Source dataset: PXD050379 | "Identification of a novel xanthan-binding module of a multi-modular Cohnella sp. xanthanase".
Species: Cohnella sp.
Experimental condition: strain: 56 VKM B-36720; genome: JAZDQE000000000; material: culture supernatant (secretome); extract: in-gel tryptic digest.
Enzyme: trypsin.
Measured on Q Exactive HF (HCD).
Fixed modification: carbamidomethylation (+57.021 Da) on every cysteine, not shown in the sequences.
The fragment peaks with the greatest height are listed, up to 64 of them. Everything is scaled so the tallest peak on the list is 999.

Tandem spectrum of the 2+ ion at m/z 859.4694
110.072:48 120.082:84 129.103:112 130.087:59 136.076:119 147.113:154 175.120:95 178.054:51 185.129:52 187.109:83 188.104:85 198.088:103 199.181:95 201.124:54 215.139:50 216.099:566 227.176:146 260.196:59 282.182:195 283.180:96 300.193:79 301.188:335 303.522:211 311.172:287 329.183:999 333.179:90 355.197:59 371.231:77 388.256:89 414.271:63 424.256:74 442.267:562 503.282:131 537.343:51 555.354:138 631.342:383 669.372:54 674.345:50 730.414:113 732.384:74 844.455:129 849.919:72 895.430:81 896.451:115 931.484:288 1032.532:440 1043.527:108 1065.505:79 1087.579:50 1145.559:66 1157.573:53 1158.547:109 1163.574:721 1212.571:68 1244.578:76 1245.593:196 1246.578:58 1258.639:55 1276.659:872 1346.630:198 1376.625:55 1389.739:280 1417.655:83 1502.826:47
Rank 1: NTLIIMTSNVGADQIK
Assignment confidence: high
Also possible: n/a
Modifications: none
Elemental formula: C73H128N20O25S
Theoretical neutral mass: 1716.9080 Da
Precursor mass error: +9.4 ppm
Matched intensity: 73%
Backbone bonds with an ion: 13 of 15
Source protein: ATP-dependent protease ATP-binding subunit ClpC (clpC, A0ABT6T926)
Position in protein: 651-666
Residues whose order the peaks leave open: N1-T2, G11-A12
Fragment ions:
| m/z | ion |
|---|---|
| 129.103 | y1-H2O |
| 130.087 | y1-NH3 |
| 147.113 | y1 |
| 188.104 | a2 |
| 198.088 | b2-H2O |
| 199.181 | internal LI-CO |
| 215.139 | internal TL |
| 216.099 | b2 |
| 227.176 | internal LI |
| 260.196 | y2 |
| 301.188 | a3 |
| 311.172 | b3-H2O |
| 329.183 | b3 |
| 371.231 | y3-NH3 |
| 388.256 | y3 |
| 414.271 | a4 |
| 424.256 | b4-H2O |
| 442.267 | b4 |
| 503.282 | y4 |
| 537.343 | b5-H2O |
| 555.354 | b5 |
| 631.342 | y6 |
| 730.414 | y7 |
| 844.455 | y8 |
| 931.484 | y9 |
| 1032.532 | y10 |
| 1087.579 | b10 |
| 1145.559 | y11-H2O |
| 1163.574 | y11 |
| 1258.639 | y12-H2O |
| 1276.659 | y12 |
| 1389.739 | y13 |
| 1502.826 | y14 |